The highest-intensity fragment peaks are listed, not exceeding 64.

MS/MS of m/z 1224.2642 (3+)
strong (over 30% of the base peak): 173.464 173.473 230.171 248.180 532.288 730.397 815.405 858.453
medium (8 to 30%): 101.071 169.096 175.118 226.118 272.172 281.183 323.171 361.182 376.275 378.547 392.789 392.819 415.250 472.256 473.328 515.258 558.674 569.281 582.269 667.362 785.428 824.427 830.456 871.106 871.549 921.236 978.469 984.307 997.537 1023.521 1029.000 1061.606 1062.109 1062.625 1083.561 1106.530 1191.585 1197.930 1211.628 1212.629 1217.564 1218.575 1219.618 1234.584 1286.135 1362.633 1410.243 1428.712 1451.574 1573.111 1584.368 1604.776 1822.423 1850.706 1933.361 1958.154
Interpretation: [TMT6plex]-GQSLDQPQQSQTSPPQMQLQQQYPGEPPYR
Estimated probability: 90%
Formula: C155[13C]4H245N44[15N]O53S
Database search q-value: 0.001
Taxon: Chaetomium thermophilum
Residues whose order the peaks leave open: G1-Q2, S3-D5, P7-Q8, S10-S13, P14-L19, P24-E26, P27-Y29
Annotation: 101.071 Imm-Q | 175.118 y1 | 230.171 whole tag | 323.171 int(PPQ) | 415.250 b2 | 515.258 y4-NH3 | 532.288 y4 | 582.269 int(PPQMQ) | 730.397 b5 | 815.405 y7 | 830.456 a6 | 858.453 b6 | 978.469 y8 | 1029.000 y17(2+) | 1083.561 b8 | 1106.530 y9 | 1211.628 b9 | 1212.629 b9 13C | 1217.564 y10-NH3 | 1218.575 y10-NH3 13C | 1234.584 y10 | 1362.633 y11

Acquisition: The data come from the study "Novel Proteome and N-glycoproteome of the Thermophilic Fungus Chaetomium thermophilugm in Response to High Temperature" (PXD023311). The biological source of the sample is Thermochaetoides thermophila. Conditions of this sample: strain: CGMCC 3.17990; material: mycelium; medium: CCM medium; time: 3 days growth; temperature: 30, 50 and 55 °C mixed in one TMT set; fraction: 2. Digestion protease: trypsin. MS/MS on Q Exactive Plus, fragmentation by HCD.